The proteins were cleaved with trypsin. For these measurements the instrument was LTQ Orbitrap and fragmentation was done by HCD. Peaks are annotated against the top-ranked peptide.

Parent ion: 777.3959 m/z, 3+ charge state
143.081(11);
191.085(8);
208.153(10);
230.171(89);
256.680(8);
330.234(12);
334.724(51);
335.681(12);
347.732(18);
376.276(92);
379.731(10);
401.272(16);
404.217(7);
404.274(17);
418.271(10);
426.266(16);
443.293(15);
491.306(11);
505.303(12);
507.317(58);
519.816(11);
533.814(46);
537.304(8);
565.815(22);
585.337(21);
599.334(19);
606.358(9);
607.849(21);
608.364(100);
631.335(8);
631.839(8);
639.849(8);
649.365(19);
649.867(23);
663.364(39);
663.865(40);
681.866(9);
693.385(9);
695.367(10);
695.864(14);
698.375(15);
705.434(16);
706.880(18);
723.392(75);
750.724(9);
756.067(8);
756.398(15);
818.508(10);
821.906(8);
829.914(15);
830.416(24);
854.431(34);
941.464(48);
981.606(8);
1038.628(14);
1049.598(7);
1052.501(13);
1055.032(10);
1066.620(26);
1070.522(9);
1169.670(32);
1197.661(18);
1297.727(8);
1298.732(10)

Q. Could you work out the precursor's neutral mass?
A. Neutral mass: 2329.166 Da; formula: (m/z − 1.00728) × 3.

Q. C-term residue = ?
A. Lysine, written K.

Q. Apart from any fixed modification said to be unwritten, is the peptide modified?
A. Yes. Present: a TMT 6/10/11-plex tag on the N-terminus, oxidation on M4 and a TMT 6/10/11-plex tag on K17.

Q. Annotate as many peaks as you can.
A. y3 608.36 | y1 376.28 | intact tag 230.17 | y4 723.39 | y2 507.32 | y6 941.46 | y5 854.43 | b9-CH4SO 1066.62 | b9 2+ 565.82 | b10-CH4SO 1197.66 | b2-NH3 426.27 | b2 443.29 | p-CH4SO 3+ M+1 756.40 | b11 2+ M+1 695.86 | y7-NH3 1052.50 | b4-NH3 2+ 335.68 | b11 2+ 695.37 | b8 2+ 537.30 | b10 2+ M+1 631.84 | b10 2+ 631.34 | p-CH4SO 3+ 756.07

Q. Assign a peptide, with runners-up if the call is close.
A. (+229.16)-GRPM(+15.99)VISSGMQSMDTMK(+229.16) (prob. 99%)

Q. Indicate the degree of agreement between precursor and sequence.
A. Compared with the calculated m/z (777.3962), the error amounts to -0.4 ppm.

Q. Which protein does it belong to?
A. N-acetylneuraminate-9-phosphate synthase (NANS, Q9NR45), residues 150 to 166.

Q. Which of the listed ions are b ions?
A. b2, b8, b9, b10 and b11.

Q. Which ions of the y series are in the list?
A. y1, y2, y3, y4, y5 and y6.